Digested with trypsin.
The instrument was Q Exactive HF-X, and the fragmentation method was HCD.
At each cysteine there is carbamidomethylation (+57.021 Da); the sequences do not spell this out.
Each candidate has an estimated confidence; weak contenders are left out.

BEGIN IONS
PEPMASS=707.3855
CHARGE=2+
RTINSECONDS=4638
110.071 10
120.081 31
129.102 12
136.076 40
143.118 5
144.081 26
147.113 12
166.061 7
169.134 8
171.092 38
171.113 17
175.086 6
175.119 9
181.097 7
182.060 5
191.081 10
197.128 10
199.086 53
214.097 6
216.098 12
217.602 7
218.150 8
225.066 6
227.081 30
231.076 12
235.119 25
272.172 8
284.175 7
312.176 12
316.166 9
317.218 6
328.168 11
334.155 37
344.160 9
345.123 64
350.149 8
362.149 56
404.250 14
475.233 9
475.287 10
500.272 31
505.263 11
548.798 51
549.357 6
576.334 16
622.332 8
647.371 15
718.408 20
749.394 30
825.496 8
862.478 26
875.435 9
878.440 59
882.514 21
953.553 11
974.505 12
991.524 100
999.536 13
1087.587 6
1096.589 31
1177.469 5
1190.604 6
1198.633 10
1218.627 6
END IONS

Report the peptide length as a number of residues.
A total of 12 residues.

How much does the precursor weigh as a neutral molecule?
Taking the proton mass 1.00728 off the m/z and then multiplying by 2 gives 1412.756 Da.

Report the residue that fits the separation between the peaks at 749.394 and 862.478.
The observed gap, 113.084, agrees with the residue mass of leucine or isoleucine (L/I), 113.084.

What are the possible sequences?
VAFPHLYNSLPR, probability 99%

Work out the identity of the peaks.
110.071 -> immonium H | 120.081 -> immonium F | 136.076 -> immonium Y | 143.118 -> a2+ | 171.113 -> b2+ | 175.119 -> y1+ | 272.172 -> y2+ | 316.166 -> internal AFP | 500.272 -> y8++ | 548.798 -> y9++ | 622.332 -> y10++ | 647.371 -> b6-H2O+ | 749.394 -> y6+ | 862.478 -> y7+ | 999.536 -> y8+ | 1096.589 -> y9+

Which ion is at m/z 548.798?
m/z 548.798 corresponds to y9++, i.e. the last 9 residues (PHLYNSLPR), charge 2+.

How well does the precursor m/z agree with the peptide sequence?
Since the calculated m/z is 707.3855, the error works out to 0.0 ppm.

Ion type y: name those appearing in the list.
y1, y2, y6, y7, y8, y9 and y10.

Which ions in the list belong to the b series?
b2.